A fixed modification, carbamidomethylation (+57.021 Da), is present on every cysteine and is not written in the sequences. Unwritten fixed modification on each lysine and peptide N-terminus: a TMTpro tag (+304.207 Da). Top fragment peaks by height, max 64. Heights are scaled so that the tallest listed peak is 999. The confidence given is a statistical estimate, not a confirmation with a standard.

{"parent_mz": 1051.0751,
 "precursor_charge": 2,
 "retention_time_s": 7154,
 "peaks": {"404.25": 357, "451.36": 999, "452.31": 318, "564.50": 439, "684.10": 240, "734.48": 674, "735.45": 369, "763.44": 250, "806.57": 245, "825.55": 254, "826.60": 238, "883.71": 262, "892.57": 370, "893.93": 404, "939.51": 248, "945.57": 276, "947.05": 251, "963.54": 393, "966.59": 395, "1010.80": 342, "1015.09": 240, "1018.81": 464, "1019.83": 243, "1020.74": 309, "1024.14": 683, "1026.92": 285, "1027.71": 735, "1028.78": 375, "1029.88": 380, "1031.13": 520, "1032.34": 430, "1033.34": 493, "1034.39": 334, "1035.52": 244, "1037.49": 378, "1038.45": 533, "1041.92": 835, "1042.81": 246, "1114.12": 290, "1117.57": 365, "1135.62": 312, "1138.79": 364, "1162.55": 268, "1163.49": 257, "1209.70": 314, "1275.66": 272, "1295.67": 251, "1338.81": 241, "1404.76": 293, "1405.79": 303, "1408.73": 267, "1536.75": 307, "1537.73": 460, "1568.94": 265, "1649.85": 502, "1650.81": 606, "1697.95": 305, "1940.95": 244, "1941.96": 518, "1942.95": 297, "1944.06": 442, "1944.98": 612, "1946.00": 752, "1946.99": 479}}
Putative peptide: VETEEATACLELK - secure, 99%
Explained intensity: 39%
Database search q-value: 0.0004
Source protein: Isoform 3 of Kinesin-like protein KIF20B (KIF20B, Q96Q89-3)
Residues: 664-676
Residues the ladder does not order: none
Peak annotations:
b1	404.25
y1	451.36
y1 M+1	452.31
y2	564.50
y10++	734.48
b4	763.44
y4	806.57
b5	892.57
b6-H2O	945.57
b6	963.54
y5	966.59
y6	1037.49
precursor-H2O++	1041.92
b8-H2O	1117.57
b8	1135.62
y7	1138.79
y8	1209.70
b9	1295.67
y9	1338.81
b10	1408.73
b11	1537.73
y11	1568.94
b12	1650.81
y12	1697.95

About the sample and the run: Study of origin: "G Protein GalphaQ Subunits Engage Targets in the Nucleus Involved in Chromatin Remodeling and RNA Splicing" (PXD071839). Sample from Homo sapiens. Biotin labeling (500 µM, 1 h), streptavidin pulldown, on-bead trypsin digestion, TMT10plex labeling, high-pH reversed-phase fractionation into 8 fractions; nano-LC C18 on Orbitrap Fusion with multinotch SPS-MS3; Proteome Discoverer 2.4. Sample details: strain: HEK293A; material: cells; extract: streptavidin pulldown of biotinylated proteins; multiplexed conditions: Galphaq(Q209L)-TurboID, Galphaq(wild type)-TurboID, TurboID-CaaX control. Cleavage enzyme: trypsin. These are CID spectra acquired on Orbitrap Fusion. Fragment tolerance: 0.5 m/z.